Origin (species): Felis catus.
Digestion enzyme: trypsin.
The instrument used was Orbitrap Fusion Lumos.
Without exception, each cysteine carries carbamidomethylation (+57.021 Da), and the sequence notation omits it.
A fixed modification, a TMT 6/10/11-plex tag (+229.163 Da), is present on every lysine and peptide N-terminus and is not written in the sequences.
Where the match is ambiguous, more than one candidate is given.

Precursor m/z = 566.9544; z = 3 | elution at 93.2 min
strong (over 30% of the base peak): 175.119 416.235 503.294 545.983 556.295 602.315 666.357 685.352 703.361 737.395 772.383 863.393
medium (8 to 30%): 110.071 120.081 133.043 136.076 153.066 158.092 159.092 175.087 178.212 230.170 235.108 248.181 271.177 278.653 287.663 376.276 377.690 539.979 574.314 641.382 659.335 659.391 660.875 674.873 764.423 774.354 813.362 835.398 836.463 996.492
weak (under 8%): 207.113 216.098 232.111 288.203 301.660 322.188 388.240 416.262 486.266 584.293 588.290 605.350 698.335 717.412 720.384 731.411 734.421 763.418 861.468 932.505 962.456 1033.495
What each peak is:
| m/z | ion |
|---|---|
| 175.12 | y1 +R |
| 288.20 | y2 +L |
| 416.26 | y3 +Q |
| 503.29 | y4 +S |
| 666.36 | y5 +Y |
| 737.40 | y6 +A |
| 836.46 | y7 +V |
| 996.49 | y8 +C |
| 416.24 | b2 +GE |
| 602.32 | b3 +W |
| 703.36 | b4 +T |
| 863.39 | b5 +C |
| 962.46 | b6 +V |
| 1033.50 | b7 +A |
| 158.09 | y1-NH3 |
| 271.18 | y2-NH3 |
| 486.27 | y4-NH3 |
| 685.35 | b4-H2O |
| 388.24 | a2 |
| 574.31 | a3 |
| 835.40 | a5 |
| 207.11 | internal AY-CO |
| 216.10 | internal SQ |
| 235.11 | internal AY |
| 133.04 | imm C(cam) |
| 136.08 | imm Y |
| 159.09 | imm W |
| 230.17 | tag ion |
Ranked matches:
- GEWTCVAYSQLR (very high, 99%)
PTMs: only the fixed ones
Formula: C72[13C]4H116N19[15N]O22S
Calculated mass: 1697.8398 Da
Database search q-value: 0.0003
Protein match: Fibronectin (FN1, A0ABI7ZUC0)
Residues: 504-515
Protein's organism: Felis catus
Observed mass: 1697.841 Da